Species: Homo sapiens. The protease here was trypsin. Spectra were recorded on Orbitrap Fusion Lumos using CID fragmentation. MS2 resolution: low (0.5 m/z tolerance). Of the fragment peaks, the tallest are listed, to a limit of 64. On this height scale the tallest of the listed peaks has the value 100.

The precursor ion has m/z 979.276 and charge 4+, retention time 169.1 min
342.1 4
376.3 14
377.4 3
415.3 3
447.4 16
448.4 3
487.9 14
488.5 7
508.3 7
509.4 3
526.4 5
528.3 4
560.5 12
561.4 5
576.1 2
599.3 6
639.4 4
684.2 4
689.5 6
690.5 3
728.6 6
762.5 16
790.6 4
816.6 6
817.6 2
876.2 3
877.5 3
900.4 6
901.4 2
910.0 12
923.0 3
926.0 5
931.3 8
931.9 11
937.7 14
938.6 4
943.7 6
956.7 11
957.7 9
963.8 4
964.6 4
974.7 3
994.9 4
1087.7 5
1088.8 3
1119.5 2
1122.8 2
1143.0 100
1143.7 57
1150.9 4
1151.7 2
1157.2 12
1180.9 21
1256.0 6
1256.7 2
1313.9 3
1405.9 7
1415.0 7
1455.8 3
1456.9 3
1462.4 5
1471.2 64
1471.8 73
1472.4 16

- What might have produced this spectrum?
  [+229.1629]-VLGPNNYYSFASQQQK[+229.1629]PEDTTIPSTELAK[+229.1629]
Estimated confidence: very strong

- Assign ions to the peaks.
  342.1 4 ?
376.3 14 y1
377.4 3 y1 iso1
415.3 3 ?
447.4 16 y2
448.4 3 y2 iso1
487.9 14 y7²⁺
488.5 7 ?
508.3 7 ?
509.4 3 ?
526.4 5 ?
528.3 4 ?
560.5 12 y3
561.4 5 y3 iso1
576.1 2 ?
599.3 6 ?
639.4 4 ?
684.2 4 ?
689.5 6 y4
690.5 3 ?
728.6 6 ?
762.5 16 ?
790.6 4 y5
816.6 6 ?
817.6 2 ?
876.2 3 ?
877.5 3 y6
900.4 6 ?
901.4 2 ?
910.0 12 ?
923.0 3 ?
926.0 5 ?
931.3 8 ?
931.9 11 ?
937.7 14 ?
938.6 4 ?
943.7 6 ?
956.7 11 y7-H2O
957.7 9 y7-H2O iso1
963.8 4 ?
964.6 4 ?
974.7 3 y7
994.9 4 y14²⁺
1087.7 5 y8
1088.8 3 y8 iso1
1119.5 2 ?
1122.8 2 ?
1143.0 100 b16²⁺
1143.7 57 ?
1150.9 4 ?
1151.7 2 ?
1157.2 12 ?
1180.9 21 ?
1256.0 6 b18²⁺
1256.7 2 ?
1313.9 3 ?
1405.9 7 ?
1415.0 7 ?
1455.8 3 b11
1456.9 3 b11 iso1
1462.4 5 ?
1471.2 64 b22²⁺
1471.8 73 ?
1472.4 16 ?

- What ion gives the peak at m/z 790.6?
  The peak at m/z 790.6 belongs to y5, i.e. the last 5 residues (TELAK), charge 1+.